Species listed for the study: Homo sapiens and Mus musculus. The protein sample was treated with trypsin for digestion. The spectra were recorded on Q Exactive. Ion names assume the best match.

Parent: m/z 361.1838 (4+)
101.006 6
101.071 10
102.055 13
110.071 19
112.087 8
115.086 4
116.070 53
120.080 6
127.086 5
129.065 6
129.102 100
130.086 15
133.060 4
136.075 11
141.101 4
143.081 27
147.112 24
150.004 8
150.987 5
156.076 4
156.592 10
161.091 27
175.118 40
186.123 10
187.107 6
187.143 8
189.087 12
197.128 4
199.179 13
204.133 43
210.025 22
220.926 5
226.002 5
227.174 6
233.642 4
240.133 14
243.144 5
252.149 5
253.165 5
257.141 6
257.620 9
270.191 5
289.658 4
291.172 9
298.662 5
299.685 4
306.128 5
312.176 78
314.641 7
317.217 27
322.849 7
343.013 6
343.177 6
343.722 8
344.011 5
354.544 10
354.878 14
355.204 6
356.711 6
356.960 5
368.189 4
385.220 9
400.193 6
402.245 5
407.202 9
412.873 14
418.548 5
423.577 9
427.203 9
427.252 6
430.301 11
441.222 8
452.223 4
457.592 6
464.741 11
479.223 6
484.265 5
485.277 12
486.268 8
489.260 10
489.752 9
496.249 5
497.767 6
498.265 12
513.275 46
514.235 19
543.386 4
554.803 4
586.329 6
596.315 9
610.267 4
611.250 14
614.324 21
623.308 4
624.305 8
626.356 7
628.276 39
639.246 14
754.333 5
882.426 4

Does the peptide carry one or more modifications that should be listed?
The answer is no.

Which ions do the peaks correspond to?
[(175.118, "y1 +R"), (312.176, "y2 +H"), (156.592, "y2^2+"), (427.203, "y3 +D"), (514.235, "y4 +S"), (257.620, "y4^2+"), (628.276, "y5 +N"), (314.641, "y5^2+"), (418.548, "y10^3+"), (189.087, "b2 +ST"), (464.741, "b8^2+"), (610.267, "y5-H2O"), (611.250, "y5-NH3"), (306.128, "y5-NH3^2+"), (161.091, "a2"), (400.193, "internal RDQ"), (486.268, "internal TLRD"), (513.275, "internal LRDQ"), (101.071, "Q immonium"), (110.071, "H immonium"), (112.087, "R-NH3 immonium")]

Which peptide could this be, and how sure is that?
STLRDQINSDHR (prob. 0.99)
Likely co-fragmented peptide: QQKEEQKIILGK, 4+, precursor 361.21. Ions: y1 147.112, y2 204.133, y3 317.217, b3 385.220, y4 430.301, y5 543.386